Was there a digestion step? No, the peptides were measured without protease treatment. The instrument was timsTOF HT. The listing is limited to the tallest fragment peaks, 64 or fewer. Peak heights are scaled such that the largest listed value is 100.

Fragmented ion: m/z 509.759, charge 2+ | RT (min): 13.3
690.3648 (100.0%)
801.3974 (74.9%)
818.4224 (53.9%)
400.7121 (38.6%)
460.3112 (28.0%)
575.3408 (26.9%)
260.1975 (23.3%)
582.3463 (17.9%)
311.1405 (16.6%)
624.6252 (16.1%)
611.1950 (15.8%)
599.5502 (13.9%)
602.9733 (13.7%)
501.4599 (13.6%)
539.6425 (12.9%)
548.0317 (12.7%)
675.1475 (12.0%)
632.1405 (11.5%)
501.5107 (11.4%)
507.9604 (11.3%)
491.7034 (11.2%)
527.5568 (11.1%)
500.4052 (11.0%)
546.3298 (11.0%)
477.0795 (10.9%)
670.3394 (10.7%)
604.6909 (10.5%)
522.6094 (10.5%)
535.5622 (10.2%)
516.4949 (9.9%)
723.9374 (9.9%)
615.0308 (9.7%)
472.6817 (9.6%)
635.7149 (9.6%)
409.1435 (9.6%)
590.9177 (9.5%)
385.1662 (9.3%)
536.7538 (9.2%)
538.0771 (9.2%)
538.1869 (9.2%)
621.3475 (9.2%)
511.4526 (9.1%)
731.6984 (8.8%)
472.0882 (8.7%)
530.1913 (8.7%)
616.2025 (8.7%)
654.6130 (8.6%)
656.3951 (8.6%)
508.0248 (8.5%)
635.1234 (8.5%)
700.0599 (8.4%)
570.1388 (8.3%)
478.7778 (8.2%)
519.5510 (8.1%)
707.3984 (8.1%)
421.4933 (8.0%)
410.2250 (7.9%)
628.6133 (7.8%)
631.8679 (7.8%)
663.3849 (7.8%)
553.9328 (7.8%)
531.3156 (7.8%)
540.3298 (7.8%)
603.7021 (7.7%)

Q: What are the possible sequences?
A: EAQDDSILK
How sure: 99%
Alternative assignments: n/a

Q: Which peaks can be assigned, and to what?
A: 260.20 is y2 | 400.71 is y7-18^2+ | 460.31 is y4 | 575.34 is y5 | 690.36 is y6 | 801.40 is y7-17 | 818.42 is y7

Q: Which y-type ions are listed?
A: y2, y4, y5, y6 and y7.

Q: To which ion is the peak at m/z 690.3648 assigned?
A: The peak at m/z 690.3648 comes from y6, that is, the last 6 residues (DDSILK), charge 1+.